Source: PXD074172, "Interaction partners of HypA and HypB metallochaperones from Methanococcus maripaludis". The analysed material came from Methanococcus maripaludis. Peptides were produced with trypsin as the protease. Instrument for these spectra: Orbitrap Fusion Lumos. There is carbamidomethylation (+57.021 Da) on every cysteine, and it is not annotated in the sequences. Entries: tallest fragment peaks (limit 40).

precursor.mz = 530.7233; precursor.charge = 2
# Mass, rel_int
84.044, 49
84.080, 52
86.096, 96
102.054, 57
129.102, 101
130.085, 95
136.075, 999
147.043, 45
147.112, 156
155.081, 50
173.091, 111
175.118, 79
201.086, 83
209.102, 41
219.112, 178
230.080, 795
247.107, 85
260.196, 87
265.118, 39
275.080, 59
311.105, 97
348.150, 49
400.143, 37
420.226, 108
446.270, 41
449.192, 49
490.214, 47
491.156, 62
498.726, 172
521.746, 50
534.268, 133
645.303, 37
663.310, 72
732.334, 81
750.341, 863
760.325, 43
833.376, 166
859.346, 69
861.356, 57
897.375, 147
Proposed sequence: YM(ox)SENCLK (prob. 0.99)
Error: -4.2 ppm; Intensity explained: 68%; Bonds covered: 7 of 7; Order taken from the database: none
Peaks accounted for: 147.112 is y1, 260.196 is y2, 420.226 is y3, 534.268 is y4, 663.310 is y5, 750.341 is y6, 897.375 is y7, 449.192 is y7(2+), 311.105 is b2, 129.102 is y1-18, 130.085 is y1-17, 645.303 is y5-18, 732.334 is y6-18, 833.376 is y7-64, 247.107 is b2-64, 498.726 is p-64(2+), 275.080 is internal NC, 491.156 is internal SENC, 84.044 is imm E-18, 84.080 is imm K-17, 86.096 is imm L/I, 102.054 is imm E, 136.075 is imm Y